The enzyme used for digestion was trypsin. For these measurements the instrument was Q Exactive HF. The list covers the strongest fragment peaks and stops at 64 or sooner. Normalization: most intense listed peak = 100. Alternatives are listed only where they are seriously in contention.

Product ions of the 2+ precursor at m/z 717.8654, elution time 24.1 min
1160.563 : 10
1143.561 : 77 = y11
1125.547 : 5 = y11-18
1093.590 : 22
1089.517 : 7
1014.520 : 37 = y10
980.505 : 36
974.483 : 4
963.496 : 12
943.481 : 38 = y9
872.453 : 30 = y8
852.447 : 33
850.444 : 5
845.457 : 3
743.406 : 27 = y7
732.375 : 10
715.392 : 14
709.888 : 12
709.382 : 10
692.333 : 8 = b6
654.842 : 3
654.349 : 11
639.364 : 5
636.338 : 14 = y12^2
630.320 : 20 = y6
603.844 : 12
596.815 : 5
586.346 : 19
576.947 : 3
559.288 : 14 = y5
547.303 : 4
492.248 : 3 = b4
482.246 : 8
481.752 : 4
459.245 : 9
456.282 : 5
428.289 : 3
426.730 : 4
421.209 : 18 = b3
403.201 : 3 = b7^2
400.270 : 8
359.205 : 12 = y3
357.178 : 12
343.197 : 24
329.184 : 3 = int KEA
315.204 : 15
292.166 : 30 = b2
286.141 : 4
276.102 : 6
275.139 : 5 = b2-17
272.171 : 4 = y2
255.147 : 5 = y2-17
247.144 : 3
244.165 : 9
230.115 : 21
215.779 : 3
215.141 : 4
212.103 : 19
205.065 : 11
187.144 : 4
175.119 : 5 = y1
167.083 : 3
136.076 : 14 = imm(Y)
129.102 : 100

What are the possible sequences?
  YKEAAELAAESPR: 99%

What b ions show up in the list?
b2, b3, b4, b6 and b7.